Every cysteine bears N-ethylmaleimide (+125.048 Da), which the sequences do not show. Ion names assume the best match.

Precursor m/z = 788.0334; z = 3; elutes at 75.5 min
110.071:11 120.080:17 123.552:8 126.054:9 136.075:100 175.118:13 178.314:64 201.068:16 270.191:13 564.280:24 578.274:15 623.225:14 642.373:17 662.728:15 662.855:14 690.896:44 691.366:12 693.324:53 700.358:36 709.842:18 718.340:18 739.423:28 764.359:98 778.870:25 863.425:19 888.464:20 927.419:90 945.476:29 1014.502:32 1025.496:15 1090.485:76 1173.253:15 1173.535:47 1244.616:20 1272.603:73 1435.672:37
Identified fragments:
136.075	imm Y
175.118	y(1)
270.191	b(2)
564.280	y(4)
578.274	b(10)-H2O^2
693.324	y(5)
700.358	y(6)-CH4SO
718.340	b(12)^2
764.359	y(6)
863.425	y(7)-CH4SO
888.464	b(8)
927.419	y(7)
945.476	b(9)
1090.485	y(8)
1173.535	b(10)
1272.603	b(11)
1435.672	b(12)
Leading candidate: IRPEATGYGCVYYAEEM(ox)IR
Assignment confidence: 0.99
Modified residues: oxidation on M17; Chemical formula: C104H156N26O33S2; Calculated mass: 2361.0770 Da; Precursor mass error: +0.6 ppm; Explained intensity: 66%; Bonds covered: 10 of 18; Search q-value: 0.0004; Observed mass: 2361.078 Da; Order not fixed by the main ion series: I1-R2, P3-Y8, E16-I18

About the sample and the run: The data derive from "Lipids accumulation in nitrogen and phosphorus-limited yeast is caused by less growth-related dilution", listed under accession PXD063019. Species listed for the study: Yarrowia lipolytica and Rhodotorula toruloides. The study tests whether lipid accumulation in nitrogen- or phosphorus-limited oleaginous yeasts comes from higher lipid biosynthetic flux or from less dilution by growth, using 13C-glucose tracing and quantitative proteomics in Rhodotorula toruloides and Yarrowia lipolytica. These runs are label-free, absolute-quantification proteomics of R. toruloides lysate spiked with the UPS2 standard and fractionated by reverse-phase HPLC. Recorded for this sample: strain: IFO0880; material: cells; method: label-free data-dependent acquisition, Orbitrap Fusion Lumos. Protease used: trypsin. The fragmentation method was HCD.